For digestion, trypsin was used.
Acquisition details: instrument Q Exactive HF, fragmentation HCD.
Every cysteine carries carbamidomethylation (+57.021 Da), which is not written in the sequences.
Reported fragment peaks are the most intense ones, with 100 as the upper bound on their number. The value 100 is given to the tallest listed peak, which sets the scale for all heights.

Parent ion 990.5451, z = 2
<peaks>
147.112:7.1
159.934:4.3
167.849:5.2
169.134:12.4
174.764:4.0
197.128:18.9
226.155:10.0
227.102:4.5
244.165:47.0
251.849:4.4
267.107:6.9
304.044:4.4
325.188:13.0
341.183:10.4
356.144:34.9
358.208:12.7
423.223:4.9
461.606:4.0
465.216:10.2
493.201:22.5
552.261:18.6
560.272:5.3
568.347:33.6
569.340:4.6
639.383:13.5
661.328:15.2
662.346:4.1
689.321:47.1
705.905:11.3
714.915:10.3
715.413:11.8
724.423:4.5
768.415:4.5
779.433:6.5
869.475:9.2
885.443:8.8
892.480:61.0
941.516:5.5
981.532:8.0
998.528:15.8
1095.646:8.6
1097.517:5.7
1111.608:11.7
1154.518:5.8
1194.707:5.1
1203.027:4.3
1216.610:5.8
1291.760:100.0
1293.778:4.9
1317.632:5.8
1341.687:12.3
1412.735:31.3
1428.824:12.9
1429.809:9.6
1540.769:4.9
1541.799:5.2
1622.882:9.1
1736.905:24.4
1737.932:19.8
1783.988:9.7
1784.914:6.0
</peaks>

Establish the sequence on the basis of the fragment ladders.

A neutral mass of 1979.076 Da follows from the precursor at m/z 990.5451 with charge 2+.

Series: y; read from: C-terminus; start: water plus a proton (19.018):
y1 147.112: +128.094 = K
y2 244.165: +97.053 = P
y3 358.208: +114.043 = N
y5 568.347: +210.139 = a gap consistent with L/I + P
y6 639.383: +71.036 = A
y7 768.415: +129.032 = E
y8 869.475: +101.060 = T
y10 1095.646: +226.171 = maybe L/I + L/I
y11 1194.707: +99.061 = V
y12 1291.760: +97.053 = P
y13 1428.824: +137.064 = H
Taking the last y ion from MH+ leaves 551.26 = a gap, left open

The b-ion series, read from the N-terminus, with a start of 1.007 (one proton):
b2 197.128: +196.121 = a gap consistent with P + V
b4 423.223: +226.095 = a gap consistent with E + P
b5 552.261: +129.038 = E
b6 689.321: +137.060 = H
b8 885.443: +196.122 = a gap consistent with P + V
b9 998.528: +113.085 = L/I
b10 1111.608: +113.080 = L/I
b12 1341.687: +230.079 = a gap consistent with E + T
b13 1412.735: +71.048 = A
b15 1622.882: +210.147 = a gap consistent with L/I + P
Whole peptide (MH+, less water) minus the last b ion: 339.19 = a gap, left open

That gives [196.121][226.095]EHPVLLTEA[210.147]NPK; these steps do not settle the rest. L = Leu or Ile.

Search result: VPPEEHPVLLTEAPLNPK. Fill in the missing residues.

196.121 Da is VP, whose residues add up to 196.121.
226.095 Da is PE, whose residues add up to 226.095.
210.147 Da is PL, whose residues add up to 210.137.
The whole peptide comes to 1979.073 Da, against 1979.076 measured.

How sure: 0.99
What each peak is:
m/z 147.112: y1
m/z 169.134: a2
m/z 197.128: b2
m/z 226.155: y2-H2O
m/z 227.102: internal PE
m/z 244.165: y2
m/z 267.107: internal EH
m/z 325.188: internal PLN
m/z 341.183: y3-NH3
m/z 356.144: internal PEE
m/z 358.208: y3
m/z 423.223: b4
m/z 493.201: internal PEEH
m/z 552.261: b5
m/z 568.347: y5
m/z 639.383: y6
m/z 661.328: a6
m/z 662.346: b12-H2O++
m/z 689.321: b6
m/z 705.905: y13-H2O++
m/z 714.915: y13++
m/z 715.413: y13++ isotope
m/z 768.415: y7
m/z 779.433: y14++
m/z 869.475: y8
m/z 885.443: b8
m/z 892.480: y16++
m/z 981.532: prec-H2O++
m/z 998.528: b9
m/z 1095.646: y10
m/z 1111.608: b10
m/z 1194.707: y11
m/z 1291.760: y12
m/z 1341.687: b12
m/z 1412.735: b13
m/z 1428.824: y13
m/z 1622.882: b15
m/z 1736.905: b16
m/z 1783.988: y16